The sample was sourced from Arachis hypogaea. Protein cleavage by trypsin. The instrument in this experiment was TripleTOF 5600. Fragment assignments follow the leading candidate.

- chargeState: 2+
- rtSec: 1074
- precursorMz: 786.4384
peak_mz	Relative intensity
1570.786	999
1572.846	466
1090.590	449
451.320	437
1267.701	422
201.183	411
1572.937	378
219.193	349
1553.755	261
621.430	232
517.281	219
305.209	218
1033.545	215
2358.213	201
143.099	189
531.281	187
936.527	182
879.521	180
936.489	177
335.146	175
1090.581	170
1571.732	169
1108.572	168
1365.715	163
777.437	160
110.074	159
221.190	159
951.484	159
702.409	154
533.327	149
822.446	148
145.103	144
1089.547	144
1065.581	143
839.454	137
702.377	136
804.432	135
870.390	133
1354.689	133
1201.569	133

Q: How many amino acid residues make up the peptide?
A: The peptide is 8 residues long.

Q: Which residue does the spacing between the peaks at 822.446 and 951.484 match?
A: Gap 129.038: glutamate (E), residue mass 129.043.

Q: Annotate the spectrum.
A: 451.32 is y1 | 621.43 is y3 | 879.52 is y5 | 777.44 is precursor-H2O 2+ | 951.48 is b5 | 822.45 is b4 | 1065.58 is y6 | 804.43 is b4-H2O

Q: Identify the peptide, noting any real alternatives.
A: (itraq8)-TTWEEGLK(itraq8)
Match probability: 99%

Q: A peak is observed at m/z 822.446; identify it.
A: What appears at m/z 822.446 is b4, namely the first 4 residues (TTWE), charge 1+.